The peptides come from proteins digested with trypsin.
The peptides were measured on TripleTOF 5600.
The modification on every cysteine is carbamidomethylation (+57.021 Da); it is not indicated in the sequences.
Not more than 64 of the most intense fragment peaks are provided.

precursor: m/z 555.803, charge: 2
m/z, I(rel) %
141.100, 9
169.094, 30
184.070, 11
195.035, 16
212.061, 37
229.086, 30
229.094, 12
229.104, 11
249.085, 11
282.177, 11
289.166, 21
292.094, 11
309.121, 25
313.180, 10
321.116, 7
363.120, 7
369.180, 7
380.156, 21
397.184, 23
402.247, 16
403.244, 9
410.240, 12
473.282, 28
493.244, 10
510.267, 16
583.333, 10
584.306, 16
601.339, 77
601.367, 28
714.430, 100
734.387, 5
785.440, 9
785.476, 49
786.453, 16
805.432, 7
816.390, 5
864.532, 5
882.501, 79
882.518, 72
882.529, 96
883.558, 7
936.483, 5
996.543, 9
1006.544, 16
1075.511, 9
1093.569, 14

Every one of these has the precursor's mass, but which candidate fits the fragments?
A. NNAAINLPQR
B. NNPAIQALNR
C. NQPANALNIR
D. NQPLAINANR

B, which is NNPAIQALNR.

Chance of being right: 99%
Annotation: y6 (714.430); y5 (601.339); y8 (882.518); y7 (785.476); y4 (473.282); b3-NH3 (309.121); b4 (397.184); y2 (289.166); b4-NH3 (380.156); y5-NH3 (584.306); y3 (402.247); b5 (510.267); int. PAIQ (410.240); b2 (229.094); b5-NH3 (493.244); y9 (996.543); b8-NH3 (805.432); b9 (936.483)